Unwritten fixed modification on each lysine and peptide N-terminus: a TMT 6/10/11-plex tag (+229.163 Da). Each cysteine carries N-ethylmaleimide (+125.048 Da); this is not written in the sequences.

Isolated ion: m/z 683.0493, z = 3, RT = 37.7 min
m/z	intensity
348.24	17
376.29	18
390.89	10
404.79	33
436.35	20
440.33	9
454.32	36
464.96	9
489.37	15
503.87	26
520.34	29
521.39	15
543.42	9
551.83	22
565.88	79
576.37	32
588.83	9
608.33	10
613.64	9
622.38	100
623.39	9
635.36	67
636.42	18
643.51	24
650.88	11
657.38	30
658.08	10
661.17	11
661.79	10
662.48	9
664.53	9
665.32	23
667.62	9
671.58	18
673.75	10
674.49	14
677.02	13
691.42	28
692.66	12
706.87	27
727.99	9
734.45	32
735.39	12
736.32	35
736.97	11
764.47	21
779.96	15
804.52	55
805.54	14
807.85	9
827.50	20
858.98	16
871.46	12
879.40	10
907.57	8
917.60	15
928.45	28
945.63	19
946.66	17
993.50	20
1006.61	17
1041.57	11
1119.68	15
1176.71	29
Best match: YQGTAENHLIDSIK, probability 99%
Calculated monoisotopic mass: 2046.1151 Da
Bonds covered: 8 of 13
Taxon: Mus musculus
Precursor neutral mass: 2046.126 Da
Order not shown by the fragments: Y1-E6
Peak annotations: 376.29 = y1, 489.37 = y2, 576.37 = y3, 691.42 = y4, 804.52 = y5, 917.60 = y6, 879.40 = b6, 993.50 = b7, 565.88 = b8(2+), 622.38 = b9(2+), 736.32 = b11(2+), 779.96 = b12(2+), 805.54 = y5+i

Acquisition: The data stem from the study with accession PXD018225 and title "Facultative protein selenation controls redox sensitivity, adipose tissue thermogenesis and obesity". The material is from Mus musculus. Proteins were digested with trypsin. Acquired on LTQ Orbitrap Velos with CID. Expect fragment mass errors of up to 0.5 m/z.